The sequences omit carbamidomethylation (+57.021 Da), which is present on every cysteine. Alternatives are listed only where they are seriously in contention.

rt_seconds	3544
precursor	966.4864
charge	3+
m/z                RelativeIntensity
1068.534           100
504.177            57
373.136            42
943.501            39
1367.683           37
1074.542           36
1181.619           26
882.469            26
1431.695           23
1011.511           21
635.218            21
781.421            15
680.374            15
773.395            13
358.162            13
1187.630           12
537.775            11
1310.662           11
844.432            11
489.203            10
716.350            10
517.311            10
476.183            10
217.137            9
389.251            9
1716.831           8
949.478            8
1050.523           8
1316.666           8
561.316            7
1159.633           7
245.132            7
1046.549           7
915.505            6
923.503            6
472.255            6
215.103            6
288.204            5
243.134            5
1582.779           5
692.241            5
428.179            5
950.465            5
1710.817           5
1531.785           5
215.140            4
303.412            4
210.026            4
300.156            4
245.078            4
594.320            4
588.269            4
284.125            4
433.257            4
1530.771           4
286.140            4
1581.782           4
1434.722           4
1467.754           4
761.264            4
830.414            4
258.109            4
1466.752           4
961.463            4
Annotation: y2+ +LR 288.204, y3+ +T 389.251, y4+ +Q 517.311, y5+ +Y 680.374, y6+ +T 781.421, y7+ +T 882.469, y8+ +E 1011.511, y9+ +G 1068.534, y10+ +I 1181.619, y11+ +E 1310.662, y12+ +G 1367.683, y13+ +V 1466.752, y14+ +D 1581.782, y15+ +E 1710.817, b3+ +LYR 433.257, b4+ +Q 561.316, b6+ +PD 773.395, b7+ +A 844.432, b8+ +V 943.501, b8++ 472.255, b9+ +M 1074.542, b9++ 537.775, b10+ +I 1187.630, b10++ 594.320, b11+ +E 1316.666, b12+ +D 1431.695, b12++ 716.350, b13+ +V 1530.771, b15+ +GE 1716.831, y9-H2O+ 1050.523, a8+ 915.505, a9+ 1046.549, a10+ 1159.633, int. DV 215.103, int. TL 215.140, int. MI-CO 217.137, int. IE 243.134, int. ED 245.078, int. MI 245.132, int. PDA 284.125, int. DAV 286.140, int. GEI 300.156, int. IED 358.162, int. MIED 489.203, y13+ 13C 1467.754, b13+ 13C 1531.785, y14+ 13C 1582.779
Suggested sequence: LYRQPDAVMIEDVGEIGETTYQTLR (99%)
Chemical formula: C126H201N33O43S
Mass error: +3.3 ppm
Share of listed intensity explained: 76%
Bonds covered: 20 of 24
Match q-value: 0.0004
Protein match: Putative Aminomethyltransferase (NITINOP_1918, A0A0S4KUS6)
Position in protein: 99-123
Organism: Candidatus Nitrospira
Observed mass: 2896.437 Da
Order not shown by the fragments: L1-R3, P5-D6, L24-R25

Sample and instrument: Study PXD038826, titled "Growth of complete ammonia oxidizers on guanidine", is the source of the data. The sample was prepared from Candidatus Nitrospira inopinata. Protein digestion was performed with trypsin. The instrument in this experiment was Q Exactive HF; ions were fragmented by HCD.